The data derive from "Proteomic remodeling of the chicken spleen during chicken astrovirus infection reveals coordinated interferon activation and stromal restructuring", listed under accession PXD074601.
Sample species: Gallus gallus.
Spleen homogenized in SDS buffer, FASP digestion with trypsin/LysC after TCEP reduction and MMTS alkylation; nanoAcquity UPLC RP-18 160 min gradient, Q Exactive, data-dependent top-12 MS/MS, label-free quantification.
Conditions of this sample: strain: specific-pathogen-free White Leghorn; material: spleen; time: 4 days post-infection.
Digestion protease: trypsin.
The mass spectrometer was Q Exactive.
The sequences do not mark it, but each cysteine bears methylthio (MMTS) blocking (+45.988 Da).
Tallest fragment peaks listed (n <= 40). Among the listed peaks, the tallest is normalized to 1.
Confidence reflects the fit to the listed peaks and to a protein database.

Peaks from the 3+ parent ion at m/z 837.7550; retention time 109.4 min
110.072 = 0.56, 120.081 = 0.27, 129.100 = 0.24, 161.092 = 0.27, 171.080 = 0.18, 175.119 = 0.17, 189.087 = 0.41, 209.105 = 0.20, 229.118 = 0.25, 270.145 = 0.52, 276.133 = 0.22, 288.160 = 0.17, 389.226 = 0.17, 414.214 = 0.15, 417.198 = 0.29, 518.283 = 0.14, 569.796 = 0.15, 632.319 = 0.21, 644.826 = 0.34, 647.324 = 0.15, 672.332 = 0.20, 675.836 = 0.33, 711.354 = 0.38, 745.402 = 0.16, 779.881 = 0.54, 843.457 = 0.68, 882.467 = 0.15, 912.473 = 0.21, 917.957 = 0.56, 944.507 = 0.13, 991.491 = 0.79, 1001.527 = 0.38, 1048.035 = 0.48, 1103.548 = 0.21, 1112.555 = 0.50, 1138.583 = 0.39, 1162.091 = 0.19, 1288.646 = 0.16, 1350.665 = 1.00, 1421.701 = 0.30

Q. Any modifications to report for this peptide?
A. No reportable modification.

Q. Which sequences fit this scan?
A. TSVELFYLHAPDHGTPVEETLR (confidence 0.99)

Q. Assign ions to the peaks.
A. y12 = 1350.665, y17²⁺ = 991.491, y7 = 843.457, y16²⁺ = 917.957, H immonium = 110.072, y14²⁺ = 779.881, b3-H2O = 270.145, y19²⁺ = 1112.555, y18²⁺ = 1048.035, b2 = 189.087, y10 = 1138.583, y13²⁺ = 711.354, y9 = 1001.527, y12²⁺ = 675.836, y13 = 1421.701, b4 = 417.198, a2 = 161.092, F immonium = 120.081, int. VE = 229.118, int. HA = 209.105, y20²⁺ = 1162.091, y1 = 175.119, int. YLH = 414.214, y10²⁺ = 569.796, y8 = 944.507

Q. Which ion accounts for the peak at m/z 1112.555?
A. Ion: y19²⁺. m/z: 1112.555. Corresponds to the last 19 residues (ELFYLHAPDHGTPVEETLR), charge 2+.

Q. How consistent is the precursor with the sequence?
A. With a calculated m/z of 837.7553, the error comes to -0.4 ppm.

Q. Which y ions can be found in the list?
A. y1, y7, y8, y9, y10, y12, y13, y14, y16, y17, y18, y19 and y20.